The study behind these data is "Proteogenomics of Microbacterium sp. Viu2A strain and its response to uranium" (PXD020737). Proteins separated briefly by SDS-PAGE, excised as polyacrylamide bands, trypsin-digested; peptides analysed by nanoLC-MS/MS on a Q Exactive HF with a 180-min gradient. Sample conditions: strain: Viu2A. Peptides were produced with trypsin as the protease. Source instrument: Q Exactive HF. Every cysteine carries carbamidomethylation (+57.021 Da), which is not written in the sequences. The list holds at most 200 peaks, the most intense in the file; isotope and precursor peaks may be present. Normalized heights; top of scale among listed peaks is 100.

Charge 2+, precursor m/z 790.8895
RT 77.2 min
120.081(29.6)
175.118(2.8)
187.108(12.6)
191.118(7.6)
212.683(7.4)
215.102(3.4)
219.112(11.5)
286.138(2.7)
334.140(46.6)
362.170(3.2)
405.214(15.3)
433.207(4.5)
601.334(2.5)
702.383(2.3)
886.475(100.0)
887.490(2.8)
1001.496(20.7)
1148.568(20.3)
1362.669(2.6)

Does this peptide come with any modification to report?
No modification to report.

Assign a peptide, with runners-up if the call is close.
{"FADVFDPSTGAVQAR": "99%"}

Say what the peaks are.
886.475 = y9; 334.140 = b3; 120.081 = Imm-F; 1001.496 = y10; 1148.568 = y11; 405.214 = a4; 187.108 = int. DV-CO; 219.112 = b2; 191.118 = a2; 433.207 = b4; 215.102 = int. DV; 362.170 = int. DVF; 175.118 = y1; 286.138 = int. ADV; 1362.669 = y13; 601.334 = y6; 702.383 = y7

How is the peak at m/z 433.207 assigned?
The peak at m/z 433.207 is assigned to b4, which represents the first 4 residues (FADV), charge 1+.

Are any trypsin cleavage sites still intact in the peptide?
It has none.

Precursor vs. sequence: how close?
The calculated m/z equals 790.8888; accordingly, the error equals +0.9 ppm.

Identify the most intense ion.
The annotation at m/z 886.475 is y9, which stands for the last 9 residues (PSTGAVQAR), charge 1+.